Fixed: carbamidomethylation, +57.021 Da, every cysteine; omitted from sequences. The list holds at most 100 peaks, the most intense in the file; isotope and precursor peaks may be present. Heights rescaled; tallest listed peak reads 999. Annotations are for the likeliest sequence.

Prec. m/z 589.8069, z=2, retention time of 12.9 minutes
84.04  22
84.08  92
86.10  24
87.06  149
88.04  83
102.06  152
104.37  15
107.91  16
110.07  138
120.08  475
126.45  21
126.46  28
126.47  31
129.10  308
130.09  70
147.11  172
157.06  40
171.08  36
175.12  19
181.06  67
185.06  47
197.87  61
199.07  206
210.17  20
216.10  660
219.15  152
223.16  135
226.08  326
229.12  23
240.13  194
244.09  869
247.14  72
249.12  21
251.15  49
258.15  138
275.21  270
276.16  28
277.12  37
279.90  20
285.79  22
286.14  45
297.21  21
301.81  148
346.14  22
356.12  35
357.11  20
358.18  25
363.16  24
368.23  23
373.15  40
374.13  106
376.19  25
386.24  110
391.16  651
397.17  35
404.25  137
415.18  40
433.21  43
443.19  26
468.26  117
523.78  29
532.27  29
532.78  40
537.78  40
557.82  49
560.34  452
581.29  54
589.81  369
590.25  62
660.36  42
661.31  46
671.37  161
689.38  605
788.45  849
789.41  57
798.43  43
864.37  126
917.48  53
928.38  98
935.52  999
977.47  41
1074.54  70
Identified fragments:
147.11: y1
275.21: y2
404.25: y3
560.34: y5
689.38: y6
788.45: y7
935.52: y8
468.26: y8(2+)
532.78: y9(2+)
244.09: b2
391.16: b3
129.10: y1-H2O
130.09: y1-NH3
386.24: y3-H2O
671.37: y6-H2O
523.78: y9-H2O(2+)
226.08: b2-H2O
373.15: b3-H2O
374.13: b3-NH3
87.06: a1
216.10: a2
363.16: a3
581.29: parent-NH3(2+)
219.15: int FV-CO
229.12: int VE
240.13: int EK-H2O
247.14: int FV
249.12: int EF-CO
258.15: int EK
277.12: int EF
286.14: int VEG
358.18: int EFV-H2O
376.19: int EFV
415.18: int EGVE
433.21: int FVEG
84.04: Imm-E-H2O
84.08: Imm-K-NH3
102.06: Imm-E
120.08: Imm-F
Proposed sequence: NEFVEGVEKK (confidence 0.99)
Theoretical neutral mass: 1177.5979 Da | Explained intensity: 77% | Cleavages seen: 8 of 9 | Protein match: Aldehyde dehydrogenase (SMACR_08869, A0A8S8ZEQ2) | Protein positions: 27-36 | Species: Sordaria macrospora | Neutral mass: 1177.599 Da | Termini: one end was not made by the enzyme | Stretches of unproven order: G6-V7

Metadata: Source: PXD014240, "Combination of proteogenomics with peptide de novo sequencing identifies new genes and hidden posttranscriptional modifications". Source organism: Sordaria macrospora. The sample: strain: R19027 (wild type); genotype: wild type; genome: PRJNA391581; material: mycelium; time: 7 days; medium: BMM liquid medium; method: trypsin digestion, pH 8. Peptides were produced with trypsin as the protease.